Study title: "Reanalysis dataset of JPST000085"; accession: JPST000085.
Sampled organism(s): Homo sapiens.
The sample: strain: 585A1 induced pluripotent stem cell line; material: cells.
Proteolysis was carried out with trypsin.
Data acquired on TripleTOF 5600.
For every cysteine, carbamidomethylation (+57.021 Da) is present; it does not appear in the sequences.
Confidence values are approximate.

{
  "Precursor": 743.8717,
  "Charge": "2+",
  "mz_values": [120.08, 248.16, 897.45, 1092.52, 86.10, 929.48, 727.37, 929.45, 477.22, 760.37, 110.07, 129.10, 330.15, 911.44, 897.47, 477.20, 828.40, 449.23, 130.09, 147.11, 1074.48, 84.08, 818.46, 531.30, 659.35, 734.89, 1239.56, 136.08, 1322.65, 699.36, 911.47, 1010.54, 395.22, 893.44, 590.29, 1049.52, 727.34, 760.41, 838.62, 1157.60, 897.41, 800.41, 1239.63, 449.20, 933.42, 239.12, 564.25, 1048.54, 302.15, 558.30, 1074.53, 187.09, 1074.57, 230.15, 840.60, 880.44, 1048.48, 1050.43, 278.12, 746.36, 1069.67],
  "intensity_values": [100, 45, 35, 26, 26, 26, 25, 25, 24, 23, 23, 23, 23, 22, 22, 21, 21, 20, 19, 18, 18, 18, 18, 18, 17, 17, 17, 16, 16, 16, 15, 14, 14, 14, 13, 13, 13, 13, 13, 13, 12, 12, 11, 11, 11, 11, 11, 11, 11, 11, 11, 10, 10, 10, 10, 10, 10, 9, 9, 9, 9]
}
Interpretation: [Gln->pyro-Glu]-QAFFLHTTYFTK
Est. probability: 99%
Not ruled out: none
Elemental formula: C74H99N15O18
Calculated monoisotopic mass: 1485.7293 Da
Mass error: -0.3 ppm
Protein: Metastasis-associated protein MTA3 (MTA3, Q9BTC8)
Protein positions: 466-477
Organism: Homo sapiens
Stretches of unproven order: Q1-F3
Interpreted peaks: 86.10 immonium L/I; 110.07 immonium H; 120.08 immonium F; 129.10 y1-H2O; 130.09 y1-NH3; 136.08 immonium Y; 147.11 y1; 230.15 y2-H2O; 248.16 y2; 302.15 a3; 330.15 b3; 395.22 y3; 449.23 y7++; 477.22 b4; 558.30 y4; 590.29 b5; 659.35 y5; 760.37 y6; 800.41 a7; 828.40 b7; 897.45 y7; 911.44 b8-H2O; 929.45 b8; 1010.54 y8; 1092.52 b9; 1157.60 y9; 1239.56 b10